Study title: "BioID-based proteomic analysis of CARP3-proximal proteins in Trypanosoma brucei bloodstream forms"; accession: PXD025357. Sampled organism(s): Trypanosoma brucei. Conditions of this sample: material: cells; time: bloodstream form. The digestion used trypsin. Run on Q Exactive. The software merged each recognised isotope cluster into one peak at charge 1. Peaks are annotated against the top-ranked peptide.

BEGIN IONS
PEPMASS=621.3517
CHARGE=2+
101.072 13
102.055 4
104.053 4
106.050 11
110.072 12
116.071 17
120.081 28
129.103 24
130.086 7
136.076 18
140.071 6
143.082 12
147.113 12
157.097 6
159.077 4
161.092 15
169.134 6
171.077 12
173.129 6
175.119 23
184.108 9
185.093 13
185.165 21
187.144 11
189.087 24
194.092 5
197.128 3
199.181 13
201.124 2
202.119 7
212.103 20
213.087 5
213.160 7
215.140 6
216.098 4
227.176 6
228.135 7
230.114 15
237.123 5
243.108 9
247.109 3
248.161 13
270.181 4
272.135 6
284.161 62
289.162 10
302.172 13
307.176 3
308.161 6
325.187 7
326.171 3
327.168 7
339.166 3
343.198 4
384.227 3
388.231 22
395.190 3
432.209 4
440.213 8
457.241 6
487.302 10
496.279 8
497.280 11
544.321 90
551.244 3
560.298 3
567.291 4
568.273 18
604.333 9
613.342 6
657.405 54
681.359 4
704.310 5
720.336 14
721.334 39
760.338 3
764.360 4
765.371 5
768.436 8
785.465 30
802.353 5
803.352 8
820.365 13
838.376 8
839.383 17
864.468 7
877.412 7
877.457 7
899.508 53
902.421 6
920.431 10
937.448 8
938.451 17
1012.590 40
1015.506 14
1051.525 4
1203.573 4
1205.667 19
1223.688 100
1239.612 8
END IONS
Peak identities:
544.32	y5
657.41	y6
899.51	y8
1012.59	y9
785.47	y7
175.12	y1
388.23	y3
212.10	b2-H2O
568.27	b5-NH3
230.11	b2
101.07	a1
487.30	y4
289.16	y2
440.21	b4-NH3
768.44	y7-NH3
202.12	a2
325.19	b3-H2O
457.24	b4
272.14	y2-NH3
213.09	b2-NH3
567.29	b5-H2O
343.20	b3
270.18	internal-LGV
681.36	b6-NH3
326.17	b3-NH3
Sequence: QTLNQLGVVNR
Match confidence: 99%
Formula: C52H92N18O17
Calculated mass: 1240.6888 Da
Precursor error: +0.1 ppm
Matched intensity: 35%
Bonds covered: 9 of 10
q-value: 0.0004
From protein: Short-chain dehydrogenase, putative (Tb05.30H13.140, Q57VE2)
Protein positions: 258-268
Taxon: Trypanosoma brucei
Observed mass: 1240.689 Da
Residues whose order the peaks leave open: Q1-T2